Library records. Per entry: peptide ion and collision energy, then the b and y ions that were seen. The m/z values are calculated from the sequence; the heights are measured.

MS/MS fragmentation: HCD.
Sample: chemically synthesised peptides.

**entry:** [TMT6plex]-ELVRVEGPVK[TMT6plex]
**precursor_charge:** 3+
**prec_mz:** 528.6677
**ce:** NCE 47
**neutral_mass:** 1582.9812
M/Z | I(rel) | label
286.702 | 7 | y(3)^2+
359.213 | 72 | b(1)
364.237 | 28 | b(4)^2+
376.276 | 87 | y(1)
413.771 | 4 | b(5)^2+
472.297 | 100 | b(2)
475.344 | 31 | y(2)
478.292 | 13 | b(6)^2+
506.803 | 8 | b(7)^2+
507.319 | 6 | y(7)^2+
555.329 | 8 | b(8)^2+
556.853 | 3 | y(8)^2+
571.365 | 38 | b(3)
572.397 | 31 | y(3)
604.864 | 3 | b(9)^2+
613.395 | 8 | y(9)^2+
629.418 | 41 | y(4)
727.466 | 1 | b(4)
758.461 | 14 | y(5)
857.529 | 8 | y(6)
955.577 | 4 | b(6)
1013.630 | 2 | y(7)

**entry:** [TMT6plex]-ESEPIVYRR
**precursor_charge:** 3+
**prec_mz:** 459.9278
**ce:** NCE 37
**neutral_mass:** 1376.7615
M/Z | I(rel) | label
175.119 | 53 | y(1)
247.645 | 3 | y(3)^2+
297.180 | 8 | y(4)^2+
331.220 | 8 | y(2)
353.722 | 2 | y(5)^2+
359.213 | 20 | b(1)
402.248 | 62 | y(6)^2+
446.245 | 38 | b(2)
466.769 | 2 | y(7)^2+
494.283 | 12 | y(3)
510.285 | 11 | y(8)^2+
575.287 | 100 | b(3)
593.352 | 12 | y(4)
602.332 | 4 | b(8)^2+
672.340 | 8 | b(4)
706.436 | 3 | y(5)
785.424 | 9 | b(5)
803.489 | 5 | y(6)
884.493 | 2 | b(6)
1019.563 | 1 | y(8)

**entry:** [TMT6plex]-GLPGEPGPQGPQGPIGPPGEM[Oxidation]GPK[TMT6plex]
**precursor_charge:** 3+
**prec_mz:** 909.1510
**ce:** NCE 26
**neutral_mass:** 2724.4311
M/Z | I(rel) | label
287.192 | 1 | b(1)
376.276 | 2 | y(1)
400.276 | 32 | b(2)
473.328 | 5 | y(2)
480.755 | 5 | y(7)^2+
529.281 | 94 | y(8)^2+
530.350 | 9 | y(3)
554.350 | 4 | b(4)
557.792 | 73 | y(9)^2+
662.860 | 32 | y(11)^2+
677.385 | 7 | y(4)
683.393 | 100 | b(5)
691.371 | 38 | y(12)^2+
780.445 | 2 | b(6)
803.927 | 26 | y(14)^2+
806.428 | 2 | y(5)
832.437 | 28 | y(15)^2+
837.467 | 15 | b(7)
863.449 | 4 | y(6)
944.993 | 7 | y(17)^2+
960.502 | 15 | y(7)
1022.030 | 25 | y(19)^2+
1057.555 | 44 | y(8)
1062.578 | 31 | b(9)
1114.576 | 36 | y(9)
1119.600 | 23 | b(10)
1163.589 | 4 | y(22)^2+
1227.661 | 2 | y(10)
1324.713 | 12 | y(11)
1344.711 | 11 | b(12)
1381.735 | 6 | y(12)
1401.732 | 11 | b(13)
1611.869 | 6 | b(15)
1668.891 | 6 | b(16)

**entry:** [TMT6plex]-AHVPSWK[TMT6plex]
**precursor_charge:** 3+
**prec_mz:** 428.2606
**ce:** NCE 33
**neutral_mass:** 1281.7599
M/Z | I(rel) | label
219.637 | 9 | b(2)^2+
269.171 | 2 | b(3)^2+
301.207 | 25 | b(1)
373.724 | 12 | y(4)^2+
376.276 | 30 | y(1)
438.266 | 100 | b(2)
537.335 | 25 | b(3)
562.355 | 31 | y(2)
649.387 | 35 | y(3)
746.440 | 13 | y(4)

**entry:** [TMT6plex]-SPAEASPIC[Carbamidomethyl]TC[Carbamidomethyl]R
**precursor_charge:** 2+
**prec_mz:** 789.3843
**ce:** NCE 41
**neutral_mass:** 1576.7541
M/Z | I(rel) | label
175.119 | 50 | y(1)
317.202 | 100 | b(1)
335.150 | 14 | y(2)
436.197 | 16 | y(3)
485.292 | 23 | b(3)
596.228 | 15 | y(4)
614.335 | 53 | b(4)
685.372 | 39 | b(5)
709.312 | 4 | y(5)
772.404 | 55 | b(6)
806.365 | 39 | y(6)
869.457 | 5 | b(7)
893.397 | 23 | y(7)
964.434 | 46 | y(8)
982.541 | 9 | b(8)
1093.476 | 16 | y(9)
1142.571 | 2 | b(9)
1164.514 | 17 | y(10)
1261.566 | 69 | y(11)
1403.650 | 9 | b(11)

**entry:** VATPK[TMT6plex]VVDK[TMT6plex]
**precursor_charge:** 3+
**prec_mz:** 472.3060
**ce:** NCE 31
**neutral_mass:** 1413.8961
M/Z | I(rel) | label
171.113 | 27 | b(2)
272.160 | 9 | b(3)
295.689 | 1 | y(3)^2+
345.223 | 1 | y(4)^2+
376.276 | 31 | y(1)
413.273 | 2 | b(6)^2+
491.303 | 60 | y(2)
523.852 | 13 | y(5)^2+
572.379 | 100 | y(6)^2+
590.371 | 37 | y(3)
622.903 | 24 | y(7)^2+
658.421 | 11 | y(8)^2+
689.440 | 12 | y(4)
726.471 | 2 | b(5)

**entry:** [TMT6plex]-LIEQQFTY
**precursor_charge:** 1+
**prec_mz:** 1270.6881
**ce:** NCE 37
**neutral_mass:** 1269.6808
M/Z | I(rel) | label
182.081 | 1 | y(1)
283.129 | 2 | y(2)
343.254 | 100 | b(1)
456.338 | 51 | b(2)
585.381 | 67 | b(3)
713.440 | 40 | b(4)
841.498 | 25 | b(5)
988.567 | 5 | b(6)
1089.614 | 1 | b(7)

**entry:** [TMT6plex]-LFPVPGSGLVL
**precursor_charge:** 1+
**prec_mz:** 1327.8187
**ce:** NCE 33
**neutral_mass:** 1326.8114
M/Z | I(rel) | label
231.170 | 4 | y(2)
343.254 | 59 | b(1)
490.323 | 100 | b(2)
587.375 | 28 | b(3)
642.382 | 75 | y(7)
686.444 | 96 | b(4)
838.503 | 10 | y(9)
840.518 | 8 | b(6)
927.550 | 8 | b(7)
984.572 | 9 | b(8)
985.572 | 7 | y(10)
1097.656 | 13 | b(9)
1196.724 | 55 | b(10)

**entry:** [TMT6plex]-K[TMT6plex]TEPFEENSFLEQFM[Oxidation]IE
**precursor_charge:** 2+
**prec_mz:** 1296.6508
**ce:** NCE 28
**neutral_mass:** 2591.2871
M/Z | I(rel) | label
408.180 | 18 | y(3)
555.248 | 14 | y(4)
587.428 | 10 | b(1)
683.307 | 11 | y(5)
688.476 | 4 | b(2)
760.904 | 4 | b(9)^2+
812.349 | 10 | y(6)
817.518 | 24 | b(3)
834.438 | 19 | b(10)^2+
890.980 | 28 | b(11)^2+
925.434 | 5 | y(7)
955.501 | 42 | b(12)^2+
1019.530 | 74 | b(13)^2+
1061.640 | 6 | b(5)
1093.065 | 77 | b(14)^2+
1166.582 | 100 | b(15)^2+
1190.682 | 9 | b(6)
1223.124 | 64 | b(16)^2+
1319.725 | 7 | b(7)
1433.768 | 6 | b(8)
1520.800 | 4 | b(9)
1667.868 | 6 | b(10)
1780.952 | 5 | b(11)
1909.995 | 4 | b(12)

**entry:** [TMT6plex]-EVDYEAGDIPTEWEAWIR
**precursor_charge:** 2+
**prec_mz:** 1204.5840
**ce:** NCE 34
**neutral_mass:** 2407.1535
M/Z | I(rel) | label
175.119 | 23 | y(1)
359.213 | 44 | b(1)
458.281 | 21 | b(2)
545.319 | 28 | y(4)
573.308 | 94 | b(3)
736.371 | 22 | b(4)
860.441 | 25 | y(6)
865.414 | 36 | b(5)
936.451 | 23 | b(6)
993.473 | 10 | b(7)
1108.500 | 100 | b(8)
1187.584 | 58 | y(9)
1221.584 | 42 | b(9)
1300.668 | 64 | y(10)
1472.717 | 18 | y(12)
1543.754 | 20 | y(13)
1548.727 | 11 | b(12)
1835.860 | 13 | y(15)

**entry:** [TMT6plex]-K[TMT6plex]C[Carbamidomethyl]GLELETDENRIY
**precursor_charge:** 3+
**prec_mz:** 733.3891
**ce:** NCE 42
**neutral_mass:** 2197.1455
M/Z | I(rel) | label
182.081 | 15 | y(1)
294.218 | 12 | b(1)^2+
295.165 | 5 | y(2)
374.233 | 15 | b(2)^2+
402.744 | 49 | b(3)^2+
451.266 | 10 | y(3)
459.286 | 33 | b(4)^2+
523.807 | 100 | b(5)^2+
565.309 | 38 | y(4)
580.349 | 27 | b(6)^2+
587.428 | 12 | b(1)
644.870 | 22 | b(7)^2+
694.352 | 46 | y(5)
752.908 | 21 | b(9)^2+
804.480 | 7 | b(3)
809.379 | 8 | y(6)
817.429 | 5 | b(10)^2+
874.451 | 6 | b(11)^2+
910.427 | 12 | y(7)
917.564 | 3 | b(4)
1039.469 | 8 | y(8)
1046.607 | 7 | b(5)
1152.553 | 7 | y(9)
1451.701 | 2 | y(12)